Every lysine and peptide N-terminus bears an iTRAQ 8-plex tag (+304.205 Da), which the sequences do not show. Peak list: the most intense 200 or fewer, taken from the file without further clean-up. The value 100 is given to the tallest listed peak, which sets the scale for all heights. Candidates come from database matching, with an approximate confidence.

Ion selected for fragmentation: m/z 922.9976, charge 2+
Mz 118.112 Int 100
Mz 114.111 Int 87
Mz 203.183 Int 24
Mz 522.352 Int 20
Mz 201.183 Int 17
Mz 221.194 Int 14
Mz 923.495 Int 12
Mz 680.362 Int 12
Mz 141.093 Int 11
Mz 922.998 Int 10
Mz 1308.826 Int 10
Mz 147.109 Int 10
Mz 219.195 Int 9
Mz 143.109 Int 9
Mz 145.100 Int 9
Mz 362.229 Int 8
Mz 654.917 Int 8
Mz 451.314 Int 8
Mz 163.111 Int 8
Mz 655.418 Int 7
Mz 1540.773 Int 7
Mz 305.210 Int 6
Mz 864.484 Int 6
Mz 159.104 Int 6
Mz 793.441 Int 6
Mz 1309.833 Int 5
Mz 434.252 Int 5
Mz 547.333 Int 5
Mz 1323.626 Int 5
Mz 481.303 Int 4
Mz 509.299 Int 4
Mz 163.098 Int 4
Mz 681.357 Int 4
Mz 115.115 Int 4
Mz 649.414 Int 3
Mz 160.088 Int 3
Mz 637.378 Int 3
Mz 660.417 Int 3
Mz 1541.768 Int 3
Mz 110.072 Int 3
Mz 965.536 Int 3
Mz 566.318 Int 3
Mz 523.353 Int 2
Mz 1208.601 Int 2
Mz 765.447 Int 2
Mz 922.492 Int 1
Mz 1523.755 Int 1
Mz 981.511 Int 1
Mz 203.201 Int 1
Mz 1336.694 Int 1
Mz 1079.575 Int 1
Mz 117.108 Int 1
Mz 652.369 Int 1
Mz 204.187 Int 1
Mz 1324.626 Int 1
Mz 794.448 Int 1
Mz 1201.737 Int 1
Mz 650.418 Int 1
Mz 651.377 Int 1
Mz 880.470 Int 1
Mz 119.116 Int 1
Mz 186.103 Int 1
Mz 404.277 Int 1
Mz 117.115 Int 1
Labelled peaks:
118.11: reporter
114.11: reporter
522.35: y2
923.50: parent^2+ M+1
680.36: b4
923.00: parent^2+
362.23: b1
451.31: y1
305.21: tag ion
864.48: b6
793.44: b5
1323.63: b10
481.30: a2
509.30: b2
115.12: reporter
637.38: y3
965.54: b7
566.32: b3
523.35: y2 M+1
1208.60: b9
765.45: a5
981.51: y6
1336.69: y10
1079.58: b8
117.11: reporter
652.37: a4
1324.63: b10 M+1
794.45: b5 M+1
880.47: y5
119.12: reporter
117.12: reporter
Proposed peptide: GFGNIATNEDAK (prob. 0.99)
Chemical formula: C66[13C]14H129N21[15N]2O26 | Calculated monoisotopic mass: 1843.9890 Da | Error: -4.5 ppm | Matched intensity: 62% | Backbone bonds with an ion: 11 of 11 | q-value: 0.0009

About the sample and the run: Sample conditions: organism: Mus musculus; strain: C57BL/6; material: circulating small extracellular vesicles from blood; extract: ultracentrifugation-purified small extracellular vesicles, tryptic peptides; diet: control diet and high fat diet samples mixed (iTRAQ). Digestion protease: trypsin. The instrument was Q Exactive.